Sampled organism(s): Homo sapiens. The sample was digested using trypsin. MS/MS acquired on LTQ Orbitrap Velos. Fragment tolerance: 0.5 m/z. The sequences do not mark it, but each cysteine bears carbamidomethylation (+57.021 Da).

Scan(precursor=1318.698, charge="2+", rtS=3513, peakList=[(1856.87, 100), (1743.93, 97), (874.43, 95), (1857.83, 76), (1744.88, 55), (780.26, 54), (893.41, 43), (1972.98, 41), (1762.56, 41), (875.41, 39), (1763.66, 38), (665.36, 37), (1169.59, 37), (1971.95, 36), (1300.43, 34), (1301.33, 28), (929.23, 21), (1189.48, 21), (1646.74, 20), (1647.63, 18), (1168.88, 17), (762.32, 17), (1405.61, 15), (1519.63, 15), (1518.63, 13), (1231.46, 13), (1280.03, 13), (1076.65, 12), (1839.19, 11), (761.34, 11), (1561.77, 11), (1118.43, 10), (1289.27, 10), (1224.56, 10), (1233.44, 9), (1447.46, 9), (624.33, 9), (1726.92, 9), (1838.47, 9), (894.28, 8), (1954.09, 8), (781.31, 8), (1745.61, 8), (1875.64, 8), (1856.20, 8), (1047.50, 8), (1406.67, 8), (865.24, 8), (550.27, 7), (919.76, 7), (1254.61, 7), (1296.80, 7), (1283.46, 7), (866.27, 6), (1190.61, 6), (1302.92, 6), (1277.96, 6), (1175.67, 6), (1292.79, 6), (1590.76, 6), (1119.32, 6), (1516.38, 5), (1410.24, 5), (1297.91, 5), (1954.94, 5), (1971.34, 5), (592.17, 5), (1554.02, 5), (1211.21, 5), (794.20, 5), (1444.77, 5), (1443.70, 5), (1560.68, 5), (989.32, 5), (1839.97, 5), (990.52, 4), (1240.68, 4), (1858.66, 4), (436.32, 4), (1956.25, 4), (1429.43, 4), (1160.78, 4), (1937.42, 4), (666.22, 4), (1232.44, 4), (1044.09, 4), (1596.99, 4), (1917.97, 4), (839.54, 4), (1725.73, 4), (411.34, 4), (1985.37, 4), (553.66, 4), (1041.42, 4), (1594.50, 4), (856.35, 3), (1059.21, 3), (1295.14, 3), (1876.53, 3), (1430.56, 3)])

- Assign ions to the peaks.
  624.33: y5
761.34: y6
874.43: y7
989.32: y8
1076.65: y9
1189.48: y10
1405.61: y12
1518.63: y13
1646.74: y15
1743.93: y16
1856.87: y17
929.23: y17++
1971.95: y18
1044.09: y19++
1169.59: y21++
1233.44: y22++
550.27: b5
665.36: b6
780.26: b7
893.41: b8
1047.50: b10
1118.43: b11
1231.46: b12
1447.46: b14
1560.68: b15
1762.56: b17
1875.64: b18
856.35: y7-H2O
1725.73: y16-H2O
1726.92: y16-NH3
1224.56: y22-H2O++
762.32: b7-H2O
1429.43: b14-H2O
865.24: a8
666.22: b6 isotope
781.31: b7 isotope
875.41: y7 isotope
894.28: b8 isotope
1119.32: b11 isotope
1190.61: y10 isotope
1232.44: b12 isotope
1406.67: y12 isotope
1430.56: b14-H2O isotope
1519.63: y13 isotope
1744.88: y16 isotope
1763.66: b17 isotope
1857.83: y17 isotope
1876.53: b18 isotope
1972.98: y18 isotope

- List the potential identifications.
  AVEHLDDLPGALSELSDLHAHKLR
Probability correct: 0.99
Alternatives: none close

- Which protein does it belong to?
  Hemoglobin subunit alpha (HBA, P01966, Bos taurus), residues 70 to 93.

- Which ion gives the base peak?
  m/z 1856.87 = y17; the last 17 residues (LPGALSELSDLHAHKLR), charge 1+.

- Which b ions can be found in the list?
  b5, b6, b7, b8, b10, b11, b12, b14, b15, b17 and b18.

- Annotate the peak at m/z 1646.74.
  m/z 1646.74 is identified as y15, representing the last 15 residues (GALSELSDLHAHKLR), charge 1+.